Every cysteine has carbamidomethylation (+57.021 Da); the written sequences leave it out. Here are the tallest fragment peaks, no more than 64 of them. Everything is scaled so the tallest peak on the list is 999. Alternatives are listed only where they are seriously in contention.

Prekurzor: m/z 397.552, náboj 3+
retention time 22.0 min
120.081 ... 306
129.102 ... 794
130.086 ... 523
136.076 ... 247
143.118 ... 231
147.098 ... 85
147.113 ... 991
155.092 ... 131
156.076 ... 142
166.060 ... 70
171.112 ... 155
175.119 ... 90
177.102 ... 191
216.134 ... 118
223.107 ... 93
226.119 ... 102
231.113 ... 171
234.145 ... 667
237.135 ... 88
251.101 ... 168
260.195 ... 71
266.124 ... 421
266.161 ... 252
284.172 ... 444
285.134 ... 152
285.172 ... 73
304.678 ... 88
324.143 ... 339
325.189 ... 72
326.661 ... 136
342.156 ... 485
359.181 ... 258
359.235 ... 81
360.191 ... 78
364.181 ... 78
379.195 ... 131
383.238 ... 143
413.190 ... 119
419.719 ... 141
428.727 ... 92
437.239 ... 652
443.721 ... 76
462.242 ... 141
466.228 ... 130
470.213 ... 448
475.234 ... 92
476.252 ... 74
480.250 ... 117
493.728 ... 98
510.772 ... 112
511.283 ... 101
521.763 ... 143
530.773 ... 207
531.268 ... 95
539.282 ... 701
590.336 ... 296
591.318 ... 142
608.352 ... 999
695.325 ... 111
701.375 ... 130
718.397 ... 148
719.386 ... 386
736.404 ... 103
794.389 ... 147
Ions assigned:
y1 +K 147.113
y2 +H 284.172
y3 +V 383.238
y5 +PQ 608.352
y5 2+ 304.678
y6 +Q 736.404
y7 2+ +H 437.239
y8 2+ +F 510.772
y9 2+ +G 539.282
b2 +IG 171.112
y1-H2O 129.102
y1-NH3 130.086
y2-H2O 266.161
y5-NH3 591.318
y6-NH3 719.386
y6-NH3 2+ 360.191
y7-NH3 2+ 428.727
y9-NH3 2+ 530.773
a2 143.118
QP internal 226.119
VH internal 237.135
HQ internal 266.124
FH internal 285.134
PQV internal 325.189
GFH internal 342.156
FHQ internal 413.190
PQVH internal 462.242
GFHQ internal 470.213
Imm-F 120.081
Best match: IGFHQPQVHK 0.99
Formula: C55H83N17O13 | Theoretical neutral mass: 1189.6356 Da | Share of listed intensity explained: 64% | Bonds covered: 8 of 9 | From protein: thiopurine S-methyltransferase (LOC127357923, A0A8C4GSQ7) | Species: Dicentrarchus labrax | Neutral mass: 1189.634 Da | Order not fixed by the main ion series: P6-Q7

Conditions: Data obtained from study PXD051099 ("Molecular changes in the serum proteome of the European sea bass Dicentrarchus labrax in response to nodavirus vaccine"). Sample source (organism): Dicentrarchus labrax. Recorded for this sample: material: blood serum. Digestion of the proteins employed trypsin. Acquired on Orbitrap Exploris 480.